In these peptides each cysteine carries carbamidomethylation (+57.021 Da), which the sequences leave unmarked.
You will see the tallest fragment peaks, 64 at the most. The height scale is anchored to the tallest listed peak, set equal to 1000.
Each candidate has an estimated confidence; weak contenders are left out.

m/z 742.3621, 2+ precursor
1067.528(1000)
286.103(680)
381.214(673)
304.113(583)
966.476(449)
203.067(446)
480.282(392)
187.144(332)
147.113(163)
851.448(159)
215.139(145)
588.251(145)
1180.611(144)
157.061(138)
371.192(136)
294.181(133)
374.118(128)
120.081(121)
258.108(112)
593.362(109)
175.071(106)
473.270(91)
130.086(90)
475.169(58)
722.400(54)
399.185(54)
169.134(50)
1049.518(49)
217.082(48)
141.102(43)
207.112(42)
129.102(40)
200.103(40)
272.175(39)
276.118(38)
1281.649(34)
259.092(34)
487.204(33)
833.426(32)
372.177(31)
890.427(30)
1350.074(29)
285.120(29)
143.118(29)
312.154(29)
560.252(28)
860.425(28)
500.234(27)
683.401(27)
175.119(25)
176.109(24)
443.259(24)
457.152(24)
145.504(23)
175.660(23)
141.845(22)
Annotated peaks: F immonium = 120.081 | y1-H2O = 129.102 | y1-NH3 = 130.086 | y1 = 147.113 | a2 = 175.071 | internal TL-CO = 187.144 | b2 = 203.067 | internal TL = 215.139 | internal DT = 217.082 | internal EE = 259.092 | a3 = 276.118 | b3-H2O = 286.103 | y2 = 294.181 | b3 = 304.113 | internal EEI = 372.177 | internal DEE = 374.118 | y3 = 381.214 | b4-H2O = 399.185 | internal TDEE = 475.169 | y4 = 480.282 | internal DEEI = 487.204 | b5-H2O = 500.234 | y5 = 593.362 | y6 = 722.400 | y7-H2O = 833.426 | y7 = 851.448 | y8 = 966.476 | y9-H2O = 1049.518 | y9 = 1067.528 | y10 = 1180.611 | y11 = 1281.649
Sequence: SDTLTDEEIVSFK
Confidence: 99%
Alternative assignments: -
Elemental formula: C64H102N14O26
Monoisotopic mass: 1482.7090 Da
Precursor mass error: +0.5 ppm
Share of listed intensity explained: 84%
Bond coverage: 11 of 12
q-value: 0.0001
Stretches of unproven order: S1-D2

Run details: Taxon: Verticillium dahliae JR2. Sample conditions: strain: JR2; material: mycelium; medium: potato dextrose medium; time: 72 h growth; extract: GFP-Trap affinity pull-down. The protease used was trypsin. Which instrument? Q Exactive HF. The peak lists were processed by MaxQuant, which moves fragments of known charge to their 1+ m/z.